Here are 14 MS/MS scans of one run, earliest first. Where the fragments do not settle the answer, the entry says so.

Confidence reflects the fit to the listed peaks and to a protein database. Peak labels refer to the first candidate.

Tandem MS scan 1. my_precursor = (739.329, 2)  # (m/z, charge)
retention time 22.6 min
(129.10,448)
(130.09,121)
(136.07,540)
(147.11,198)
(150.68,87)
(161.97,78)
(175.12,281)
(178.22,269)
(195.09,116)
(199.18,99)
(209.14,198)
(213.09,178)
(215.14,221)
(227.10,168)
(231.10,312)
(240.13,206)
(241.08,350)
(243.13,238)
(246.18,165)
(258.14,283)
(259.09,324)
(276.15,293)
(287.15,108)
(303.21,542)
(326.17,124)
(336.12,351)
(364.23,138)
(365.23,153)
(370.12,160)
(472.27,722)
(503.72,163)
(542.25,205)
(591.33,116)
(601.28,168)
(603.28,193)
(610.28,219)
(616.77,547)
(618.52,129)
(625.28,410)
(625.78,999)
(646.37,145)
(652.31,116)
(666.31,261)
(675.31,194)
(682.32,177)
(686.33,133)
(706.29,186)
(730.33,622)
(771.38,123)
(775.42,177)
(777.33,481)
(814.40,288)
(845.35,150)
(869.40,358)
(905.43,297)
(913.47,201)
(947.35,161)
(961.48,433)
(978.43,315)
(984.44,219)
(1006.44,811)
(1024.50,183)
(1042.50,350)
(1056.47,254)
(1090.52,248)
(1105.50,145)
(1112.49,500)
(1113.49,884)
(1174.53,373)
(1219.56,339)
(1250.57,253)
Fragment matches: 147.11 is y1 | 276.15 is y2 | 646.37 is y5 | 775.42 is y6 | 961.48 is y8 | 1090.52 is y9 | 1219.56 is y10 | 610.28 is y10^2+ | 259.09 is b2 | 129.10 is y1-H2O | 130.09 is y1-NH3 | 258.14 is y2-H2O | 601.28 is y10-H2O^2+ | 241.08 is b2-H2O | 370.12 is b3-H2O | 231.10 is a2
Matches:
  EEEEGEEKLEEK: 99%
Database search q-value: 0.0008; Organism: Homo sapiens; Precursor neutral mass: 1476.643 Da; Residues whose order the peaks leave open: G5-E6, K8-E10

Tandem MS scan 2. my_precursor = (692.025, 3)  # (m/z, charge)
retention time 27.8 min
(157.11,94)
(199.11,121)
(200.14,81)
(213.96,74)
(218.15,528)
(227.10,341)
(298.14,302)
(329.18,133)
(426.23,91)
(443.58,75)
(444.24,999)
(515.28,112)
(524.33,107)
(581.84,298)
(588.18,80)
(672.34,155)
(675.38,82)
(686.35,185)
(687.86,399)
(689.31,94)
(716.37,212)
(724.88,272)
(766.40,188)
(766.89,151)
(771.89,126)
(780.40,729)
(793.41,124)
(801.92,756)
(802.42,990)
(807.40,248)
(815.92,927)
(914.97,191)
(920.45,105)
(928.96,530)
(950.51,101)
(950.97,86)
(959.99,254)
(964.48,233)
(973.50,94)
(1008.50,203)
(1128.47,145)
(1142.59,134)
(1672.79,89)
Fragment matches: 218.15 is y2 | 444.24 is y4 | 515.28 is y5 | 1128.47 is y11 | 524.33 is b9^2+ | 581.84 is b10^2+ | 687.86 is b12^2+ | 716.37 is b13^2+ | 780.40 is b14^2+ | 815.92 is b15^2+ | 928.96 is b17^2+ | 964.48 is b18^2+ | 200.14 is y2-H2O | 329.18 is y3-H2O | 426.23 is y4-H2O | 950.97 is y18-NH3^2+ | 771.89 is b14-NH3^2+ | 807.40 is b15-NH3^2+ | 920.45 is b17-NH3^2+ | 686.35 is precursor-NH3^3+ | 199.11 is int(PE-CO) | 227.10 is int(PE) | 298.14 is int(APE)
Matches:
  RPLRPQVVTDD(-h2o)DGQAPEAK: 45%
  RPLRPQVVTDDD(-h2o)GQAPEAK: 45%
Organism: Homo sapiens; Precursor neutral mass: 2073.053 Da

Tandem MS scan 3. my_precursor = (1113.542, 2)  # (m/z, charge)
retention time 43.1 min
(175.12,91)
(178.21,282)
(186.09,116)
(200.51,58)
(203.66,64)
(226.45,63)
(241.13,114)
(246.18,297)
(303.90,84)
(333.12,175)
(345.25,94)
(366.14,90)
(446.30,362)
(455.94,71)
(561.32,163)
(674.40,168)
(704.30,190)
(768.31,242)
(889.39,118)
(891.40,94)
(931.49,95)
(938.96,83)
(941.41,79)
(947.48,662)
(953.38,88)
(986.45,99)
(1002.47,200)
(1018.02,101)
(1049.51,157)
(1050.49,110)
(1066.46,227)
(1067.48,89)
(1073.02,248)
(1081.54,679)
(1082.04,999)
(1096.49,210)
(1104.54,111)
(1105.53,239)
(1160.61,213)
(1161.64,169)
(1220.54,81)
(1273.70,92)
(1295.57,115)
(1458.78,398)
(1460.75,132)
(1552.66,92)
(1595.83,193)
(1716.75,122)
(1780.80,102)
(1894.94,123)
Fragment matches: 246.18 is y2 | 345.25 is y3 | 446.30 is y4 | 561.32 is y5 | 674.40 is y6 | 1160.61 is y10 | 1273.70 is y11 | 1458.78 is y13 | 1595.83 is y14 | 947.48 is y17^2+ | 1049.51 is y19^2+ | 186.09 is b3 | 333.12 is b4 | 768.31 is b8 | 953.38 is b10 | 1066.46 is b11 | 1295.57 is b13 | 1552.66 is b15 | 941.41 is b18^2+ | 938.96 is y17-NH3^2+ | 704.30 is b8-CH4SO | 889.39 is b10-CH4SO | 1002.47 is b11-CH4SO | 1081.54 is precursor-CH4SO^2+ | 1104.54 is precursor-H2O^2+ | 1082.04 is precursor-CH4SO^2+ isotope
Matches:
  GAGM(ox)P(ox)GQHGQITQQELDTVVK: 70%
Precursor neutral mass: 2225.069 Da

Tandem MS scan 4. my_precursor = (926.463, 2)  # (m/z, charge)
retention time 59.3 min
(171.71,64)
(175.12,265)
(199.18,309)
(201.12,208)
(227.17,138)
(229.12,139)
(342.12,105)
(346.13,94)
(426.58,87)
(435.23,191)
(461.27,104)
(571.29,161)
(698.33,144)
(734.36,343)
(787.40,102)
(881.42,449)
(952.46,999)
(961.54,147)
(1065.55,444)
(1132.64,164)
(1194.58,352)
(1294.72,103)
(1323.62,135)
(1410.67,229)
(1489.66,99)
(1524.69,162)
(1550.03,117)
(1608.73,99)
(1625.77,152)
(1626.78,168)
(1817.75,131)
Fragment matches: 175.12 is y1 | 571.29 is y5 | 734.36 is y6 | 881.42 is y7 | 952.46 is y8 | 1065.55 is y9 | 1194.58 is y10 | 1323.62 is y11 | 1410.67 is y12 | 1524.69 is y13 | 1625.77 is y14 | 227.17 is b2 | 787.40 is b7 | 1608.73 is y14-NH3 | 199.18 is a2 | 346.13 is int(SEE) | 1626.78 is y14 isotope
Matches:
  LITNSEEIAFYNGN(-nh3)KR: 30%
  LITNSEEIAFYN(-nh3)GNKR: 30%
Precursor neutral mass: 1850.911 Da

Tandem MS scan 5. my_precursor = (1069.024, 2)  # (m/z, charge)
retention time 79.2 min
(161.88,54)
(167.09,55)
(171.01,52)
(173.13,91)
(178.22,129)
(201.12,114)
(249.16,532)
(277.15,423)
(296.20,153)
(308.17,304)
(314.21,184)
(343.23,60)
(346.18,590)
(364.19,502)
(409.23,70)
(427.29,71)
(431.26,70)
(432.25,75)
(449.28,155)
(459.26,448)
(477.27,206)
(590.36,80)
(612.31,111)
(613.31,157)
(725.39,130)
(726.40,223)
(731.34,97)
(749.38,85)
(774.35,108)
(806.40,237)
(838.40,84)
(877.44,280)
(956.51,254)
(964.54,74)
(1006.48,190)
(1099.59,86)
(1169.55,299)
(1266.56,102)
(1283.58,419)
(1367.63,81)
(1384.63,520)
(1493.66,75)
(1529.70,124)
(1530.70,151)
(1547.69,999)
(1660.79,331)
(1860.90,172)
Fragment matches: 749.38 is y6 | 806.40 is y7 | 877.44 is y8 | 1006.48 is y9 | 1169.55 is y10 | 1283.58 is y11 | 1384.63 is y12 | 1547.69 is y13 | 774.35 is y13^2+ | 1660.79 is y14 | 1860.90 is y16 | 277.15 is b2 | 364.19 is b3 | 477.27 is b4 | 590.36 is b5 | 1266.56 is y11-NH3 | 1367.63 is y12-NH3 | 1529.70 is y13-H2O | 346.18 is b3-H2O | 459.26 is b4-H2O | 249.16 is a2 | 449.28 is a4 | 173.13 is int(IS-CO) | 201.12 is int(IS) | 296.20 is int(ISL-H2O) | 314.21 is int(ISL) | 427.29 is int(ISLI) | 1530.70 is y13-H2O isotope
Matches:
  YISLIYTNYEAGKD(-h2o)DYVK: 40%
  YISLIYTNYEAGKDD(-h2o)YVK: 40%
Precursor neutral mass: 2136.033 Da

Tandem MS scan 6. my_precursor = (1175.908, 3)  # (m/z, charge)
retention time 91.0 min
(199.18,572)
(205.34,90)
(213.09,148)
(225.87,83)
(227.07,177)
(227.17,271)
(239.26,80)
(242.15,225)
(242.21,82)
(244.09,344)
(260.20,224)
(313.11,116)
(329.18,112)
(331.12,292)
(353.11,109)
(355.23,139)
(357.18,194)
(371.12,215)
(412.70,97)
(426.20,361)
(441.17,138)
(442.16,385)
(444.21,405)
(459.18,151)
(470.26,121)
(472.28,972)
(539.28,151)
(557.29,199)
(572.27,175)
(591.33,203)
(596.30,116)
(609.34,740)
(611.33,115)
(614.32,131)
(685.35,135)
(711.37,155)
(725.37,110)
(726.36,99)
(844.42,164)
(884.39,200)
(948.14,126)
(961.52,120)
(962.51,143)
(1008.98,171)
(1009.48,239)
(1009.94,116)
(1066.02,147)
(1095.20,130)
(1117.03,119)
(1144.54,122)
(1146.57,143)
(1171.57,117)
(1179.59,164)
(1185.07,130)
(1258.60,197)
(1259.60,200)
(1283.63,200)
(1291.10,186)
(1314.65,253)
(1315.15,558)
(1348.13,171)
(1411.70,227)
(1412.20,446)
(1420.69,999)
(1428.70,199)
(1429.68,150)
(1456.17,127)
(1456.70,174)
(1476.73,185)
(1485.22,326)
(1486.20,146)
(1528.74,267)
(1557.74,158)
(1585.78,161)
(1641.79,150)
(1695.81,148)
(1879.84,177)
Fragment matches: 260.20 is y2 | 472.28 is y4 | 609.34 is y5 | 884.39 is y7 | 1144.54 is y9 | 1258.60 is y10 | 1428.70 is y12 | 1557.74 is y13 | 1879.84 is y16 | 1008.98 is y17^2+ | 1314.65 is y23^2+ | 1420.69 is y25^2+ | 1585.78 is y29^2+ | 227.17 is b2 | 355.23 is b3 | 470.26 is b4 | 557.29 is b5 | 614.32 is b6 | 685.35 is b7 | 591.33 is y5-H2O | 1411.70 is y25-H2O^2+ | 1412.20 is y25-NH3^2+ | 539.28 is b5-H2O | 596.30 is b6-H2O | 199.18 is a2 | 213.09 is int(PD) | 242.15 is int(LQ) | 244.09 is int(QD) | 313.11 is int(QDS-H2O) | 329.18 is int(TLN) | 331.12 is int(QDS) | 357.18 is int(LQD) | 444.21 is int(LQDS) | 1259.60 is y10 isotope | 1315.15 is y23^2+ isotope
Matches:
  LLQDSGAPDGTLNIIHGQHEAVNFIC(cam)DHPDIK selected as M+1: 60%
  LLQDSGAPDGTLN(deam)IIHGQHEAVNFIC(cam)DHPDIK: 25%
Organism: Homo sapiens; Precursor neutral mass: 3524.702 Da (M+1 peak)

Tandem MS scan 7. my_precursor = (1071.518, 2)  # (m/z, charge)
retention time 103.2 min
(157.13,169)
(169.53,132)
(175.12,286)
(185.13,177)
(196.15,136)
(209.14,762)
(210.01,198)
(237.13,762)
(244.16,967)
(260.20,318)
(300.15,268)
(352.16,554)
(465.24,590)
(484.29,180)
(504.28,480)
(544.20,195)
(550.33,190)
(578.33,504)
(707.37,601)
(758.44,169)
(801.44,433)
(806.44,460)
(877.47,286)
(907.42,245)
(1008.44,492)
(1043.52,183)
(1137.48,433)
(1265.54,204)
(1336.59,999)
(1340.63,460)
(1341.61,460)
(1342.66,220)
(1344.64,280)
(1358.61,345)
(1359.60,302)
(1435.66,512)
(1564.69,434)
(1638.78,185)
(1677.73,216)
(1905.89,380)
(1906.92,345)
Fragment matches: 260.20 is y2 | 907.42 is y9 | 1265.54 is y12 | 1336.59 is y13 | 1435.66 is y14 | 1564.69 is y15 | 1905.89 is y18 | 237.13 is b2 | 352.16 is b3 | 465.24 is b4 | 578.33 is b5 | 707.37 is b6 | 806.44 is b7 | 877.47 is b8 | 209.14 is a2 | 550.33 is a5 | 300.15 is int(EVA)
Matches:
  HVDLLEVAQETD(-h2o)GFSGSDLK: 15%
  HVDLLEVAQETDGFSGSD(-h2o)LK: 15%
Precursor neutral mass: 2141.021 Da

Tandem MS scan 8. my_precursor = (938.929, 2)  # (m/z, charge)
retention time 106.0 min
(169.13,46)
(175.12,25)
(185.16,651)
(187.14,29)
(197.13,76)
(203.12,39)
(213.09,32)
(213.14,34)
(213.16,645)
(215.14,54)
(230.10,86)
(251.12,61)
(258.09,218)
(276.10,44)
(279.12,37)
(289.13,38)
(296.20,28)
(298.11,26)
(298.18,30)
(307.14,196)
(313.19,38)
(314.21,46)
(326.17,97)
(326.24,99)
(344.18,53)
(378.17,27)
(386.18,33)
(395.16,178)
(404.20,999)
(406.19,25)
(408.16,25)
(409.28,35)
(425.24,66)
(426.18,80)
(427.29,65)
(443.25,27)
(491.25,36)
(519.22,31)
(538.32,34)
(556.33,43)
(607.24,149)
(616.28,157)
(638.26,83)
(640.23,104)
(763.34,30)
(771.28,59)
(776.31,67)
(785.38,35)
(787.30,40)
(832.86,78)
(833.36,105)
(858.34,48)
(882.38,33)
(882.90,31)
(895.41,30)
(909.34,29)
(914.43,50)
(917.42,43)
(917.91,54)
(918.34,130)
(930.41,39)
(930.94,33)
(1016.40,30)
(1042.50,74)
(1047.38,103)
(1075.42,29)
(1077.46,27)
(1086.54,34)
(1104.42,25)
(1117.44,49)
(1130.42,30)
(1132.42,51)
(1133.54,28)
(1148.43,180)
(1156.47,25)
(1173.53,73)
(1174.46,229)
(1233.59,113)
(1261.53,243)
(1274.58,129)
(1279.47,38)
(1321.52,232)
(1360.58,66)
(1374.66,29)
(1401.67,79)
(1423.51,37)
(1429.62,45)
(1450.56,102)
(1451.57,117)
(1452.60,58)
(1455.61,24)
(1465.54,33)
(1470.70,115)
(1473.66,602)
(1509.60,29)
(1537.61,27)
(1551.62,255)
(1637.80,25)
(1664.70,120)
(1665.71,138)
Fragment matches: no ion series assigned
Matches: none found
Precursor neutral mass: 1875.843 Da

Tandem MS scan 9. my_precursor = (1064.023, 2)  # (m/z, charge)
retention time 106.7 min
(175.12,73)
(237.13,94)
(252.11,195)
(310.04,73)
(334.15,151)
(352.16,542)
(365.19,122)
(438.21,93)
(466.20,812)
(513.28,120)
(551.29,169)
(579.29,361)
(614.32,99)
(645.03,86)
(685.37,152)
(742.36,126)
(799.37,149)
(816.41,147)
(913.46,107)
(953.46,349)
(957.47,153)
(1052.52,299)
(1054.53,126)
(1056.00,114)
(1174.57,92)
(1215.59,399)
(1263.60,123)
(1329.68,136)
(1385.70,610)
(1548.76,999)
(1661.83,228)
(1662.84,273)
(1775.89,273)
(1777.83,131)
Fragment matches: 175.12 is y1 | 513.28 is y5 | 614.32 is y6 | 685.37 is y7 | 816.41 is y8 | 953.46 is y9 | 1052.52 is y10 | 1215.59 is y11 | 1385.70 is y13 | 1548.76 is y14 | 1661.83 is y15 | 1775.89 is y16 | 352.16 is b3 | 466.20 is b4 | 579.29 is b5 | 742.36 is b6 | 799.37 is b7 | 1174.57 is b10 | 334.15 is b3-H2O | 438.21 is a4 | 551.29 is a5 | 237.13 is int(VH) | 252.11 is int(HN) | 365.19 is int(HNI) | 1662.84 is y15 isotope
Matches:
  DVHNIYGLYVHMATAD(-h2o)GLR: 80%
Precursor neutral mass: 2126.031 Da

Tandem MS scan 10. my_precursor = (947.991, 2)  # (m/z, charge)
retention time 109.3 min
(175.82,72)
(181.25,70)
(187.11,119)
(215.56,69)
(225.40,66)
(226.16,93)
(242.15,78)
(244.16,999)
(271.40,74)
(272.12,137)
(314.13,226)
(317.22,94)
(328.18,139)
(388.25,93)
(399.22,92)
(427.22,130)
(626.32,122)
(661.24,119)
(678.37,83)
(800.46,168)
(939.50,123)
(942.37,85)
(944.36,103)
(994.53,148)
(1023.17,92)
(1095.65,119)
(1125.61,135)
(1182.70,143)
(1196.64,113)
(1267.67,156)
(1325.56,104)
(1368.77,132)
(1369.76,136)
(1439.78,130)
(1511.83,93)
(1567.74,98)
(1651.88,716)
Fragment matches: 317.22 is y3 | 388.25 is y4 | 800.46 is y9 | 994.53 is y11 | 314.13 is b3 | 427.22 is b4 | 626.32 is b6 | 399.22 is a4
Matches:
  (fo)-IGDLQAFQGHGAGNLAGLK: 40%
Precursor neutral mass: 1893.967 Da

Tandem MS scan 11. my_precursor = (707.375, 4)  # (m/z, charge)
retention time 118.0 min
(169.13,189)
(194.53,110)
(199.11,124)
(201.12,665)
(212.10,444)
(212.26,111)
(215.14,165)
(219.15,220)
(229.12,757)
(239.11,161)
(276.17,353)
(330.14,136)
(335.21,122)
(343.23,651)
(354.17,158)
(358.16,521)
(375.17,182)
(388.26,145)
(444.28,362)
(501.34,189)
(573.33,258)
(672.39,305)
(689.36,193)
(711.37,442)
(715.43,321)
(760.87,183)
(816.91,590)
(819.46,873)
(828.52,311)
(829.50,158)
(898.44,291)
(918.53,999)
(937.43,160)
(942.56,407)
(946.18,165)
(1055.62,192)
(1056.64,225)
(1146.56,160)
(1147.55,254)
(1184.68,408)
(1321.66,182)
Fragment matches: 343.23 is y3 | 444.28 is y4 | 573.33 is y5 | 672.39 is y6 | 819.46 is y7 | 918.53 is y8 | 276.17 is b2 | 711.37 is b12^2+ | 816.91 is b14^2+ | 898.44 is b15^2+ | 375.17 is int(PNY)
Matches:
  FKPSYVH(cam)SFGLTPNYIVFVETPVK: 35%
Precursor neutral mass: 2825.471 Da

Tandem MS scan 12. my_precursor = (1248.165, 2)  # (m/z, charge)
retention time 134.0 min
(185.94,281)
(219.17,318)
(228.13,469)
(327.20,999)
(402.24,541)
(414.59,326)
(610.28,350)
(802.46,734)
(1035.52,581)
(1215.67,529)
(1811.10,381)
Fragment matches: 802.46 is y8 | 1215.67 is y11 | 228.13 is b2 | 327.20 is b3
Matches:
  VQVVPESDVVEVYLHPGAVVFGR: 60%
Precursor neutral mass: 2494.315 Da

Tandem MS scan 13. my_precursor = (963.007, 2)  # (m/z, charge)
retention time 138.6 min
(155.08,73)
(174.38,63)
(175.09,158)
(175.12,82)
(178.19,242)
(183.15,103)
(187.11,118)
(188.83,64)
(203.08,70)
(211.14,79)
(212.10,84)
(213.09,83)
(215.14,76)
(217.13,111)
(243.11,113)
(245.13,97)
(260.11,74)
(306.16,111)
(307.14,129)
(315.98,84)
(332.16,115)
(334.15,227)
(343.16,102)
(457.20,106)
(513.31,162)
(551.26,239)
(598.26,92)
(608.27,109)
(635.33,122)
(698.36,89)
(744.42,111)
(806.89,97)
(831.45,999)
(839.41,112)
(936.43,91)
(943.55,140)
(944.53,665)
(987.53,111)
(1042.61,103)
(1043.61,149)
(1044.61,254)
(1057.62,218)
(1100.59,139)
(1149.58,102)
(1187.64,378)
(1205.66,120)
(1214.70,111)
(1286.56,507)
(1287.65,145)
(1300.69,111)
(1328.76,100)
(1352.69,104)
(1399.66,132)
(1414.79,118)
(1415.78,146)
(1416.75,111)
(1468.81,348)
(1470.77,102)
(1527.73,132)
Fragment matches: 987.53 is y8 | 1100.59 is y9 | 1187.64 is y10 | 1468.81 is y13 | 343.16 is b3 | 457.20 is b4 | 608.27 is b6-NH3 | 187.11 is a2
Matches:
  DVQNPAISITENVLHFK: 85%
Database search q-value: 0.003; Organism: Homo sapiens; Precursor neutral mass: 1923.999 Da; Residues whose order the peaks leave open: D1-Q3, P5-I7, T10-K17

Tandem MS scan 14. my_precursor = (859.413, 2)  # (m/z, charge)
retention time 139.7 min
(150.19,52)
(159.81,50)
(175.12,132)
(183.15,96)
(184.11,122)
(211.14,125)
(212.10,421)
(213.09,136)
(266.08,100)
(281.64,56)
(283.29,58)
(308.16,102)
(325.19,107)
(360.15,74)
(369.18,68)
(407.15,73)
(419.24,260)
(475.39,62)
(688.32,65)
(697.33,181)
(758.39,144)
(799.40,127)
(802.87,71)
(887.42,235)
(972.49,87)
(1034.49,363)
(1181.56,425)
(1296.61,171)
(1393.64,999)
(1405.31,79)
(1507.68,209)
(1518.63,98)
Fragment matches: 175.12 is y1 | 419.24 is y3 | 758.39 is y6 | 887.42 is y7 | 1034.49 is y8 | 1181.56 is y9 | 1296.61 is y10 | 1393.64 is y11 | 697.33 is y11^2+ | 1507.68 is y12 | 802.87 is y13^2+ | 211.14 is b2 | 325.19 is b3 | 688.32 is y11-H2O^2+ | 308.16 is b3-NH3 | 183.15 is a2 | 184.11 is int(PN-CO) | 212.10 is int(PN) | 213.09 is int(PD) | 360.15 is int(PDF)
Matches:
  IPNPDFFED(-h2o)LEPFR: 80%
  IPNPDFFEDLE(-h2o)PFR: 5%
Organism: Homo sapiens; Precursor neutral mass: 1716.811 Da

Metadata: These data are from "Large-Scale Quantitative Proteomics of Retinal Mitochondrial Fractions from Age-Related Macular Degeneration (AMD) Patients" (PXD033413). This one is from Homo sapiens. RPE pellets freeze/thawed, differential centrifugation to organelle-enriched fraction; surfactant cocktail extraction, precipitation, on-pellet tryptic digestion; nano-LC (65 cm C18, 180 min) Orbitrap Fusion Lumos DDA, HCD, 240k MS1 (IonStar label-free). Experimental condition: material: retinal pigment epithelium, organelle-enriched fraction; clinical group: early AMD (Minnesota Grading System stage 2). The proteins were cleaved with trypsin. Mass spectrometer: Orbitrap Fusion Lumos.